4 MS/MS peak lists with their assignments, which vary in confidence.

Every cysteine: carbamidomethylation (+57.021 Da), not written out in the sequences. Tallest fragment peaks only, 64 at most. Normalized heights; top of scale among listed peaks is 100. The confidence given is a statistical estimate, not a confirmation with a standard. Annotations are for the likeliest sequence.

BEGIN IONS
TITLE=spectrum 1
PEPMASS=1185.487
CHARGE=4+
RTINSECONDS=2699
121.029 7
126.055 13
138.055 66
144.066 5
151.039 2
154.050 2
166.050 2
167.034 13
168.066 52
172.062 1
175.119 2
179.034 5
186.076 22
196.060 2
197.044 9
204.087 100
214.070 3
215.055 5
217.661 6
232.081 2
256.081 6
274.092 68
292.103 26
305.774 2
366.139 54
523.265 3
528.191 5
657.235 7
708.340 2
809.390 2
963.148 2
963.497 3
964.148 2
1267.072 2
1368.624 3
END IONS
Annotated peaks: none made
Proposed sequence: no reliable match
Neutral mass: 4737.919 Da

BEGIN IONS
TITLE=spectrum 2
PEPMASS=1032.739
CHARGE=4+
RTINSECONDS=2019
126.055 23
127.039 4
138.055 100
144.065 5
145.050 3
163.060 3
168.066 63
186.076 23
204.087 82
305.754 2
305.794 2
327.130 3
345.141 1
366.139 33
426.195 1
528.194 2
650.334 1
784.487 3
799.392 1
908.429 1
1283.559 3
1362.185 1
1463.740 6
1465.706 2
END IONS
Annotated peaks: none made
Proposed sequence: no reliable match
Neutral mass: 4126.927 Da

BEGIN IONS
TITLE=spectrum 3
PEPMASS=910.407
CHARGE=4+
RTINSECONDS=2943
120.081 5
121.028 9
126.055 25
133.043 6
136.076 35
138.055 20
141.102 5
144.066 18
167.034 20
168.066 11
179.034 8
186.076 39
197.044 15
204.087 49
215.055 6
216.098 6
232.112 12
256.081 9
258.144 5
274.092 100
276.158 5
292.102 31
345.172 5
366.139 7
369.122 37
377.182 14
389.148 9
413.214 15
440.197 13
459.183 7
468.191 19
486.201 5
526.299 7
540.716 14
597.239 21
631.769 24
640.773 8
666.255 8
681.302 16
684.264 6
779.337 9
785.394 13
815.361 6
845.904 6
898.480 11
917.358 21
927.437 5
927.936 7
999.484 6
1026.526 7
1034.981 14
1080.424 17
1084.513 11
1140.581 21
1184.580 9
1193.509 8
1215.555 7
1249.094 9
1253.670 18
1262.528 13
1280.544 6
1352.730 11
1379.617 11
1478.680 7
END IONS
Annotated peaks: none made
Proposed sequence: not identified
Neutral mass: 3637.599 Da

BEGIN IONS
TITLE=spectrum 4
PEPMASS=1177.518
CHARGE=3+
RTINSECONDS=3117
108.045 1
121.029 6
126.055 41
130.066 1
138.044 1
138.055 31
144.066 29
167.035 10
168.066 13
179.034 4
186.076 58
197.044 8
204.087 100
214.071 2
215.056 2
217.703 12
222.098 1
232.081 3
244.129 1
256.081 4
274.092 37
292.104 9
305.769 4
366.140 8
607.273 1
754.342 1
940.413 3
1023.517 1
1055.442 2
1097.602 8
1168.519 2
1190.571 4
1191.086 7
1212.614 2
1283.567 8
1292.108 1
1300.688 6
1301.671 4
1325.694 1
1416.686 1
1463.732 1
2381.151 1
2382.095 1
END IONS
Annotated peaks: none made
Proposed sequence: no reliable match
Neutral mass: 3529.532 Da

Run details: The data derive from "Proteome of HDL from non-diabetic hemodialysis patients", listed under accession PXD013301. The sample derives from Homo sapiens. The digestion used trypsin. Measurements were performed with Q Exactive as the instrument.